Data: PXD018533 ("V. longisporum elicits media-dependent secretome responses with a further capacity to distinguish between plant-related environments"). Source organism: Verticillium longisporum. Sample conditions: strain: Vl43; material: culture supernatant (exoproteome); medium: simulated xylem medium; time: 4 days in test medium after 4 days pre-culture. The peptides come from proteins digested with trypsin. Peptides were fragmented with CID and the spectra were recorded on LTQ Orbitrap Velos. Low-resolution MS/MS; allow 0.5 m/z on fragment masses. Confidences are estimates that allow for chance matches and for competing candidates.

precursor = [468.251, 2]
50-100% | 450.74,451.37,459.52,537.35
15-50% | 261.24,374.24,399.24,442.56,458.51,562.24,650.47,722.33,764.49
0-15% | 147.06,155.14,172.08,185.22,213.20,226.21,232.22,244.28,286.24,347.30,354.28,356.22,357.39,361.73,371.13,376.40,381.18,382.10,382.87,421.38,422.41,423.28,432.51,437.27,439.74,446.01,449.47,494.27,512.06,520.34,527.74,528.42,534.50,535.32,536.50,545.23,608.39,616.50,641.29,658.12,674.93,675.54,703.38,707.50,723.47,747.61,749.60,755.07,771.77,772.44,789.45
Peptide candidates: {"GNNLYLNK": 0.99}
Calculated monoisotopic mass: 934.4872 Da; Share of listed intensity explained: 47%; Measured neutral mass: 934.487 Da; Order taken from the database: G1-N2
Labelled peaks: 147.06 y1; 155.14 b2-NH3; 172.08 b2; 261.24 y2; 286.24 b3; 374.24 y3; 381.18 b4-H2O; 399.24 b4; 459.52 precursor-H2O^2; 520.34 y4-NH3; 537.35 y4; 545.23 b5-NH3; 562.24 b5; 650.47 y5; 675.54 b6; 764.49 y6; 772.44 b7-NH3; 789.45 b7